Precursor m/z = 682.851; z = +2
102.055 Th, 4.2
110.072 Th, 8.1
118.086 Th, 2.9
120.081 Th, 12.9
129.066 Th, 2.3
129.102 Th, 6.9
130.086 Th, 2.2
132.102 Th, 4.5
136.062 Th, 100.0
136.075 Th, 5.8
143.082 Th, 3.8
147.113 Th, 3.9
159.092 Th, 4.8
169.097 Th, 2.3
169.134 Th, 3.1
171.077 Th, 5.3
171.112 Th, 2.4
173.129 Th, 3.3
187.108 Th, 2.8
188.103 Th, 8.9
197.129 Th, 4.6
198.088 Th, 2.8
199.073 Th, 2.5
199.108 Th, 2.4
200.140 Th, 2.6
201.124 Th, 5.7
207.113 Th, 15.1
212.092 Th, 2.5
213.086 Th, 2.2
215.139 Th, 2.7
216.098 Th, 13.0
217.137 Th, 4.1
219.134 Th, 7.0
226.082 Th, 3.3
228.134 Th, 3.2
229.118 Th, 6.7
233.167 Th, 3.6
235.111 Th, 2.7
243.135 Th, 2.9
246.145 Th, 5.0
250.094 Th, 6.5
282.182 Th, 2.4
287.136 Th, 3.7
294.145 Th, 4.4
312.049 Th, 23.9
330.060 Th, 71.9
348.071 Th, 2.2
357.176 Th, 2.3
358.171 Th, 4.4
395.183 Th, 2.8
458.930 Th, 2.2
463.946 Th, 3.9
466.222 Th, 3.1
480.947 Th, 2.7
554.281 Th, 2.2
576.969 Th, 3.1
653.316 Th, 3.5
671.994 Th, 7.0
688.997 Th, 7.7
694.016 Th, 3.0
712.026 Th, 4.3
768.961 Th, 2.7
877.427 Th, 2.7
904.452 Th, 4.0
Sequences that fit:
1. NTAAWHPVIENL (0.80)
Observed mass: 1363.687 Da
Ion assignments: 102.055 -> imm E, 110.072 -> imm H, 132.102 -> y1, 159.092 -> imm W, 188.103 -> a2, 198.088 -> b2-18, 199.073 -> b2-17, 216.098 -> b2, 228.134 -> y2-18, 229.118 -> y2-17, 246.145 -> y2, 287.136 -> b3, 357.176 -> y3-18, 358.171 -> b4, 877.427 -> b8

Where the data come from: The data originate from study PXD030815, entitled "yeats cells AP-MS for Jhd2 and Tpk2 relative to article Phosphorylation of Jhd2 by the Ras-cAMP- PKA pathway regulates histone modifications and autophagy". organism=Saccharomyces cerevisiae. The sample: material: affinity-purified protein complexes from cell lysate; medium: YPD rich medium; time: grown to OD600 1.0; extract: anti-FLAG or IgG bead affinity purification, on-bead trypsin digest. The peptides result from digestion with trypsin. MS/MS on Q Exactive HF, fragmentation by HCD.